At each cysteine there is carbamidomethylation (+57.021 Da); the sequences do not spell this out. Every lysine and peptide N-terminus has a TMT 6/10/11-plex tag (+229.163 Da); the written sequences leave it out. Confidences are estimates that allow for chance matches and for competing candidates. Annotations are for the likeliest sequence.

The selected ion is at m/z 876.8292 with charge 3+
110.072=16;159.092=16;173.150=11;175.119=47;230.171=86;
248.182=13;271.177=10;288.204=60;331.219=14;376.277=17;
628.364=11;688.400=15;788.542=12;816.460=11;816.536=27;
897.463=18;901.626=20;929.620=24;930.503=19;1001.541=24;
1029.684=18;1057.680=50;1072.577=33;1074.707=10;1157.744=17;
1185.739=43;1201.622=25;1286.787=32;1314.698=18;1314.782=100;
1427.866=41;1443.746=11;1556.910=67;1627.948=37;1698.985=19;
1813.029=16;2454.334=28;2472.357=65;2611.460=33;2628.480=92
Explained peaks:
| m/z | ion |
|---|---|
| 1314.78 | b7 |
| 2628.48 | precursor |
| 230.17 | intact tag |
| 1556.91 | b9 |
| 288.20 | y2 |
| 1057.68 | b5 |
| 175.12 | y1 |
| 1185.74 | b6 |
| 1427.87 | b8 |
| 1627.95 | b10 |
| 1072.58 | y10 |
| 1286.79 | a7 |
| 816.54 | b3 |
| 1201.62 | y11 |
| 929.62 | b4 |
| 1001.54 | y9 |
| 901.63 | a4 |
| 930.50 | y8 |
| 1698.99 | b11 |
| 1314.70 | y12 |
| 1029.68 | a5 |
| 1157.74 | a6 |
| 1813.03 | b12 |
| 688.40 | y6 |
| 331.22 | b1 |
| 788.54 | a3 |
| 1443.75 | y13 |
| 816.46 | y7 |
| 271.18 | y2-NH3 |
Proposed sequence: TQKLQQELEAANQSLAELR
Posterior probability: 99%
Molecular formula: C107[13C]8H196N30[15N]2O37
Theoretical neutral mass: 2627.4648 Da
Error: +0.4 ppm
Share of listed intensity explained: 81%
Bonds covered: 14 of 18
Neutral mass: 2627.466 Da

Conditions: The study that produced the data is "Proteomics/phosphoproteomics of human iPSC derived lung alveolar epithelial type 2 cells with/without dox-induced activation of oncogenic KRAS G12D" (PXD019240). The sample material stems from Homo sapiens. The sample: strain: iPSC line with NKX2-1 GFP and SFTPC tdTomato reporters; material: iPSC-derived alveolar epithelial type 2 cells; genotype: doxycycline-inducible KRAS G12D in AAVS1; extract: whole proteome; tmt mix: doxycycline vs vehicle. The digest was prepared with trypsin. Tandem mass spectra were obtained on Q Exactive HF-X. These are deconvoluted peaks, so an ion of higher charge, the precursor included, can appear at its 1+ m/z.